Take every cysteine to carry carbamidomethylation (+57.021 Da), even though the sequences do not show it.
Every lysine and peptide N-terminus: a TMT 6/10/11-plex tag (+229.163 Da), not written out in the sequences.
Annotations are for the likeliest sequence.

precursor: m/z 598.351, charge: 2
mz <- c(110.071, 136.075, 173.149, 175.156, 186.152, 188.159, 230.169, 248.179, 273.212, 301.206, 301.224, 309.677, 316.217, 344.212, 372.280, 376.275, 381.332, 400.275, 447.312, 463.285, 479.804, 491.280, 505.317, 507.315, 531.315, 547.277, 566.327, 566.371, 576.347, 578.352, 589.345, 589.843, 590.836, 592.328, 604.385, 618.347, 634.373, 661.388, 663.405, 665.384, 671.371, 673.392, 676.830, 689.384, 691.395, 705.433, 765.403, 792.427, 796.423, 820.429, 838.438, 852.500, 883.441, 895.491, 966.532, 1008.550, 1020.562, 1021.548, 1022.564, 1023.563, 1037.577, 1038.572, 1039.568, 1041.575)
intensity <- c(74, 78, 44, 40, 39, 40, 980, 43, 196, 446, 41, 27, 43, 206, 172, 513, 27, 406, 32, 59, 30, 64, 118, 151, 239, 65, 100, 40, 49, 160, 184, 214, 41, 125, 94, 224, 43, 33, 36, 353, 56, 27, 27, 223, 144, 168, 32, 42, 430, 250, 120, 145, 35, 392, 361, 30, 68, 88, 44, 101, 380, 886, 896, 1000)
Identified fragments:
* 376.275 = y1
* 507.315 = y2
* 578.352 = y3
* 665.384 = y4
* 796.423 = y5
* 895.491 = y6
* 301.206 = b1
* 400.275 = b2
* 531.315 = b3
* 618.347 = b4
* 689.384 = b5
* 820.429 = b6
* 671.371 = b5-H2O
* 273.212 = a1
* 372.280 = a2
* 661.388 = a5
* 792.427 = a6
* 589.345 = parent-H2O 2+
* 230.169 = tag ion
* 589.843 = parent-H2O 2+ iso1
Peptide: AVMSAMK
ID confidence: 0.99
Modified residues: only the fixed ones
Formula: C46[13C]8H96N10[15N]2O13S2
Calculated mass: 1194.6870 Da
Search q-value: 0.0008

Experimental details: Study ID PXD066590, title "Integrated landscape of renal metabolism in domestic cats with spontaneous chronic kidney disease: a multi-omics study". Species: Felis catus. Conditions of this sample: material: kidney cortex. Protein digestion was performed with trypsin. For these measurements the instrument was Orbitrap Fusion Lumos.